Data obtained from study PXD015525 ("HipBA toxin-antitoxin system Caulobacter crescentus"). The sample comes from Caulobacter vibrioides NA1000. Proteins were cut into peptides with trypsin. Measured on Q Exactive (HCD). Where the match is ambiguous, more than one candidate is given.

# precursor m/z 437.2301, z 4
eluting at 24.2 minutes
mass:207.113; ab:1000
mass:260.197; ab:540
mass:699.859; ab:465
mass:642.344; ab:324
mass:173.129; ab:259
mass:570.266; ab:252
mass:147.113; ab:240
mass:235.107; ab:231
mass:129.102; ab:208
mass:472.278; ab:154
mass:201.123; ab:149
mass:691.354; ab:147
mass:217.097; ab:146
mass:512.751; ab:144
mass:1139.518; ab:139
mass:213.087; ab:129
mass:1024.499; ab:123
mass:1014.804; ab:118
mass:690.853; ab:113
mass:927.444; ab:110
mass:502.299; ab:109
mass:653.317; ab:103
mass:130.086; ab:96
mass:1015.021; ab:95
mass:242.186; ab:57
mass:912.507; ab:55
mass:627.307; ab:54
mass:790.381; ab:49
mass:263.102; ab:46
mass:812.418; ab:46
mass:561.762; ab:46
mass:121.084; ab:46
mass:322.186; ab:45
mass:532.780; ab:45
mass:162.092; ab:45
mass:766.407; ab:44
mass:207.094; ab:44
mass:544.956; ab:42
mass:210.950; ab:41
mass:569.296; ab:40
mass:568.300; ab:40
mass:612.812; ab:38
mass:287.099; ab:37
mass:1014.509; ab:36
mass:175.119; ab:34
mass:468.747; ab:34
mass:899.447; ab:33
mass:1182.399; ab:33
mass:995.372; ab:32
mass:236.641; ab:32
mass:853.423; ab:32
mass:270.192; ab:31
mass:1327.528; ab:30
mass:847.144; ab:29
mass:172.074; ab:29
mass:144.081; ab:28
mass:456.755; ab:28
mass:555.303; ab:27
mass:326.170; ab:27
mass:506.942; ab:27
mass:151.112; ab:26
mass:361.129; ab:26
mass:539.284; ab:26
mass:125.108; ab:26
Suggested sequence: LSFDGNSLFRHPDIK (0.99)
Modified residues: none; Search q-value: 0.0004; Organism: Caulobacter vibrioides; Observed mass: 1744.891 Da
Fragment annotation:
ion	m/z
y2	260.197
y12²⁺	699.859
y11²⁺	642.344
a2	173.129
y1	147.113
y1-H2O	129.102
y4	472.278
b2	201.123
y12-NH3²⁺	691.354
y12-H2O²⁺	690.853
y1-NH3	130.086
y2-H2O	242.186
y7	912.507
b10²⁺	569.296
internal DGN	287.099
y4²⁺	236.641
y7²⁺	456.755
internal PDI	326.170